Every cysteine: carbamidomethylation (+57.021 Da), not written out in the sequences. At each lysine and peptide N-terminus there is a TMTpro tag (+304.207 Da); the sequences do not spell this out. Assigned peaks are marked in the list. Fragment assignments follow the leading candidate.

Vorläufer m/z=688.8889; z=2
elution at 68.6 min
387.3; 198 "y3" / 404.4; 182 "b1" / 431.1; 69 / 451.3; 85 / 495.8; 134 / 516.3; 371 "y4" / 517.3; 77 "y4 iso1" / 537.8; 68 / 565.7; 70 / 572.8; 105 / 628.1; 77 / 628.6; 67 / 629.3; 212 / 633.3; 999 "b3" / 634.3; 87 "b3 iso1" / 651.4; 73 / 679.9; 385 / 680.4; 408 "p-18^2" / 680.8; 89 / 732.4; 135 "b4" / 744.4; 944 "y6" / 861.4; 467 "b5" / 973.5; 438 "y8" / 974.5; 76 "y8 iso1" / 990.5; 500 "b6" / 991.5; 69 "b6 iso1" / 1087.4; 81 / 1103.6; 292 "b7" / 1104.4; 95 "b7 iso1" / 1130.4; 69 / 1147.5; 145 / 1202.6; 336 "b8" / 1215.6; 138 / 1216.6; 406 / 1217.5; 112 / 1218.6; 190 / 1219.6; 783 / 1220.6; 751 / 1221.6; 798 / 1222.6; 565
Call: VNDVEELVR
Confidence in the match: 99%
Also possible: none in contention
Mods: only the fixed ones
Molecular formula: C53[13C]7H102N14[15N]2O20
Monoisotopic mass: 1375.7632 Da
Cleavages seen: 7 of 8
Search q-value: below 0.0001
Protein: PTS system, mannose-specific IIB component (KY5_3188, A0A291Q9L1)
Residues: 583-591
Precursor neutral mass: 1375.763 Da
Residues whose order the peaks leave open: N2-D3

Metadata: The sample comes from Streptomyces formicae. Conditions of this sample: material: whole-cell biomass; medium: SFM agar; time: 5 days growth. Cleavage enzyme: trypsin. Instrument = Orbitrap Eclipse; fragmentation = CID. Low-resolution MS/MS; allow 0.5 m/z on fragment masses.